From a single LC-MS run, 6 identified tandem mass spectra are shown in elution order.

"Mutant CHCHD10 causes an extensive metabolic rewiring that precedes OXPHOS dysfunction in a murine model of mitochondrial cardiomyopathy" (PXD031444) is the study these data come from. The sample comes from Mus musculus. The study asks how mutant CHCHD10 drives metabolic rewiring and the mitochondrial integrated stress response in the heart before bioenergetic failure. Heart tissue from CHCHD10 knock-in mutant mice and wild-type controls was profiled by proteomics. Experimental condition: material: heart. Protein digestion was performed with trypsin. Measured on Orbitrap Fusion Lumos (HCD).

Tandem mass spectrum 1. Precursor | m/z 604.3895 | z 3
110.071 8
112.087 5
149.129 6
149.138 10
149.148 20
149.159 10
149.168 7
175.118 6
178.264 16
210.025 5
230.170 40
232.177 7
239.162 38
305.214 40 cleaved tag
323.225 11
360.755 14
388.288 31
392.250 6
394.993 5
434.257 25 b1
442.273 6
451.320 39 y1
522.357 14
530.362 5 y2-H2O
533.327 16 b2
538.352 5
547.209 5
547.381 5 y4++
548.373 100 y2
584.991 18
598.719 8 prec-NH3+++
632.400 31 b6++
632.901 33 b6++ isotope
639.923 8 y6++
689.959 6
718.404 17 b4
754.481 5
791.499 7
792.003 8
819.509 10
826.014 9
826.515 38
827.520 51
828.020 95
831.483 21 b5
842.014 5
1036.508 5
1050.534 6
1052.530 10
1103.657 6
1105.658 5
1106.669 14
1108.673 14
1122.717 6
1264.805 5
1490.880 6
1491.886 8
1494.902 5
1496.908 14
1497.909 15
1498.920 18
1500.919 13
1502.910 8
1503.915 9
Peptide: (tmtpro)-EVANLK(tmtpro)PK(tmtpro), near certain, 99%

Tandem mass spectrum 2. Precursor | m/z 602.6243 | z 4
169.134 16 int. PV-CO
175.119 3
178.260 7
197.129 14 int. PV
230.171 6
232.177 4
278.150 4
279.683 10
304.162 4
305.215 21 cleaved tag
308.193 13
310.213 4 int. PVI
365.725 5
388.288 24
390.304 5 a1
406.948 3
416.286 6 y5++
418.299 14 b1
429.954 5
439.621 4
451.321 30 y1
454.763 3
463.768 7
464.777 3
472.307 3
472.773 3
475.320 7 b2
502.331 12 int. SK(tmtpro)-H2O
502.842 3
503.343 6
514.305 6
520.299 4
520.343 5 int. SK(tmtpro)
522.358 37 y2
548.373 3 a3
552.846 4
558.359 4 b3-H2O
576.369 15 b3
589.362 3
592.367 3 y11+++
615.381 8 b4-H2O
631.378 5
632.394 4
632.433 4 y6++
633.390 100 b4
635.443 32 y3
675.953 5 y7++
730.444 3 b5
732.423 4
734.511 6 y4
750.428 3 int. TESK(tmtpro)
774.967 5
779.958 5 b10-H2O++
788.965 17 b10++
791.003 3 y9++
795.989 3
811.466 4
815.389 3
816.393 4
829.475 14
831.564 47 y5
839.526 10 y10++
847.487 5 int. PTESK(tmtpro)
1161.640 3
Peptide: (tmtpro)-IGTGPPTESK(tmtpro)PVIAK(tmtpro), near certain, 99%

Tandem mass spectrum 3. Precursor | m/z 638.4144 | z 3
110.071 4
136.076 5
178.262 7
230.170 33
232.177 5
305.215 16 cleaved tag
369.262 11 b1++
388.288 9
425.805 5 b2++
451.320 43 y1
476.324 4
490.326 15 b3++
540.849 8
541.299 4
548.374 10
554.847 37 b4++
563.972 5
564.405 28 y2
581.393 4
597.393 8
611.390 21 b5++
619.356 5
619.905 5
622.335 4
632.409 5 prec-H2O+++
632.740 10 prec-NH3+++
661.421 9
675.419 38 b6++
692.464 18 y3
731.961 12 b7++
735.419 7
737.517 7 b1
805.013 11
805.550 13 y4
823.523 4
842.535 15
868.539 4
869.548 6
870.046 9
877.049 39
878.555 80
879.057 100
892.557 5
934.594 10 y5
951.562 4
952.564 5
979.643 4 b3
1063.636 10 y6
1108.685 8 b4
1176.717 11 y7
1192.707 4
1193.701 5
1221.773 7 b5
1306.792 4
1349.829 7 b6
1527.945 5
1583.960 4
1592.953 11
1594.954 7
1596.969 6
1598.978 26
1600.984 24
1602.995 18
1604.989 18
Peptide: (tmtpro)-K(tmtpro)LEELQLK(tmtpro), near certain, 99%

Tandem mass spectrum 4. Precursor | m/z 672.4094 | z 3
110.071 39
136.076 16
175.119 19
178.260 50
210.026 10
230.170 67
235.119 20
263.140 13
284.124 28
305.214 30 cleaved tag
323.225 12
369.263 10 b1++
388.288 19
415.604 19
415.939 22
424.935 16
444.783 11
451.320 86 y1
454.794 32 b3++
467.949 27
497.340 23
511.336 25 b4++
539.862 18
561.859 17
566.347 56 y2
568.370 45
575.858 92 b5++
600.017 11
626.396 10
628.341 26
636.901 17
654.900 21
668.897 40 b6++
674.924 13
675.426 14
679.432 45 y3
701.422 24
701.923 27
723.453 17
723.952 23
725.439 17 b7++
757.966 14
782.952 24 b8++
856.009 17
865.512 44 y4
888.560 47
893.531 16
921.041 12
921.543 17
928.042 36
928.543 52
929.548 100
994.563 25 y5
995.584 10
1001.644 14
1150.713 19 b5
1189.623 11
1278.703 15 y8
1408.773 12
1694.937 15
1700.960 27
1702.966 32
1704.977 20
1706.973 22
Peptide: (tmtpro)-K(tmtpro)GNLEWLDK(tmtpro), near certain, 99%

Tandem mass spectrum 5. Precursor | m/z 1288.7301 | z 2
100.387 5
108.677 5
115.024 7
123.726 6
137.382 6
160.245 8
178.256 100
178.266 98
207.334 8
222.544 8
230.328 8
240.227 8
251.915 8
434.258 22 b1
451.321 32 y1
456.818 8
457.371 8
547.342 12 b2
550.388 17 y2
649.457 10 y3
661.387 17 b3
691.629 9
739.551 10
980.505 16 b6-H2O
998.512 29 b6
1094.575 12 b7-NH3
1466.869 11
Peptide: (tmtpro)-ELNSYSIPFLGSDISVVK(tmtpro), very likely, 90%

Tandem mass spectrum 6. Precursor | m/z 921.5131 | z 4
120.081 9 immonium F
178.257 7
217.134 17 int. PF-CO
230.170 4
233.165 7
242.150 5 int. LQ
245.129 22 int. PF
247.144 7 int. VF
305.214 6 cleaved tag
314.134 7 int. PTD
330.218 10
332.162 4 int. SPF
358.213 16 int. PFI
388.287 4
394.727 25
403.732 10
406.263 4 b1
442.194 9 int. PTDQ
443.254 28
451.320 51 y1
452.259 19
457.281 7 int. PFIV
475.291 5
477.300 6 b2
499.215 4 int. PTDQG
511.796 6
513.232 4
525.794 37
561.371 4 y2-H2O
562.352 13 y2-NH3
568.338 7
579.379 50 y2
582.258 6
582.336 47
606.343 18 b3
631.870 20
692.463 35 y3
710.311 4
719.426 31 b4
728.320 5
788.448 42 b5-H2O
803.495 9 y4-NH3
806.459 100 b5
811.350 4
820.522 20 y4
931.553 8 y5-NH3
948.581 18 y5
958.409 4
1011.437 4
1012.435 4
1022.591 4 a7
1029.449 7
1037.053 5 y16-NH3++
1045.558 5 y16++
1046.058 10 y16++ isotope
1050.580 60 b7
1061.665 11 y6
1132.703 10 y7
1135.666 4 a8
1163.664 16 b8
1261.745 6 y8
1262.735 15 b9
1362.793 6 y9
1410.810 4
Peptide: (tmtpro)-TAELSPFIVFIAPTDQGTQTEALQQLQK(tmtpro), near certain, 99%